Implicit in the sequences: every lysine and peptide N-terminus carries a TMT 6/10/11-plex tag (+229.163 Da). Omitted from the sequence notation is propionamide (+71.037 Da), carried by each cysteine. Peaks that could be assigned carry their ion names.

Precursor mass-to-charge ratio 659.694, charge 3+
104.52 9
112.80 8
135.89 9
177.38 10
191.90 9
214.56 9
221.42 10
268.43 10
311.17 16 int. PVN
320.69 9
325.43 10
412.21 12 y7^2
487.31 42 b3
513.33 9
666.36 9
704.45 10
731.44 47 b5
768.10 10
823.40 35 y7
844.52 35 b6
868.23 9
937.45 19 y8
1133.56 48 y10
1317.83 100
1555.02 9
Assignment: SAVPFLPVNPEYSATR
Chance of being right: 90%
PTMs: only the fixed ones | Explained intensity: 51% | Species: Mus musculus | Measured neutral mass: 1976.060 Da

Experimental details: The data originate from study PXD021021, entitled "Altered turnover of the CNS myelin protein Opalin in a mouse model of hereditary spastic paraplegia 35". Sample from Mus musculus. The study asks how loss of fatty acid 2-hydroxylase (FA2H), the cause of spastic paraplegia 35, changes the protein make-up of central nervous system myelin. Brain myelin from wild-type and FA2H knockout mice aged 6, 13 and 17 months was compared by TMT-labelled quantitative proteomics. Sample details: material: brain myelin; mixed conditions: wild type and FA2H knockout at 6, 13 and 17 months. Cleaved with trypsin. Instrument = LTQ Orbitrap Velos. Fragment m/z values are singly charged equivalents where a charge could be assigned, and as recorded otherwise.